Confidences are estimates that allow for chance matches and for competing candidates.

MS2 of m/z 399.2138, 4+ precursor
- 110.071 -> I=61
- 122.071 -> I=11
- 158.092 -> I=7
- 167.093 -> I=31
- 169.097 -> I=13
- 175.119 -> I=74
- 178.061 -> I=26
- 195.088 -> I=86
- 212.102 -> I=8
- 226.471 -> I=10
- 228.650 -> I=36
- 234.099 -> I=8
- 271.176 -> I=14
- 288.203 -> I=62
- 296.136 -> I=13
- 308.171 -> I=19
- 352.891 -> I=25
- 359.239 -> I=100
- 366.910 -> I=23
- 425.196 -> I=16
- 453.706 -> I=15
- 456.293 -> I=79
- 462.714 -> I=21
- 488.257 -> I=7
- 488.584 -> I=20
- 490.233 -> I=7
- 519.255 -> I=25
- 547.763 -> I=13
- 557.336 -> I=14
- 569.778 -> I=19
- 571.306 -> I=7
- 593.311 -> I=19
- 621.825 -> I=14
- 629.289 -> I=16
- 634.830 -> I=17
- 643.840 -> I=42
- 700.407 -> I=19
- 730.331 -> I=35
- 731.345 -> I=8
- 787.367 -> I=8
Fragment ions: 175.119 [y1 +R] | 288.203 [y2 +L] | 359.239 [y3 +A] | 456.293 [y4 +P] | 228.650 [y4²⁺] | 569.778 [b11²⁺] | 158.092 [y1-NH3] | 271.176 [y2-NH3] | 296.136 [a3] | 167.093 [internal-HG-CO] | 169.097 [internal-PA] | 195.088 [internal-HG] | 308.171 [internal-HGL] | 110.071 [imm. H]
Peptide call: GEHGLELASMIPALR
Confidence: very likely
PTMs: none
Calculated mass: 1592.8345 Da
Precursor mass error: -5.2 ppm
Matched intensity: 59%
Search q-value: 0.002
From protein: Serine/threonine-protein kinase ATR (ATR, Q13535)
Position in protein: 2-16
Measured neutral mass: 1592.826 Da
Stretches of unproven order: G1-I11

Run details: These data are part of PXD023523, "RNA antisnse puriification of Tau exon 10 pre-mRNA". Biological source: Homo sapiens. Sample details: strain: SH-SY5Y; material: cells; genotype: stably expressing Tau minigene; treatment: Tau minigene pre-mRNA probe pull-down; extract: RNA antisense purification after UV crosslinking. Digest: trypsin. Fragmentation by HCD; spectra measured on Q Exactive HF.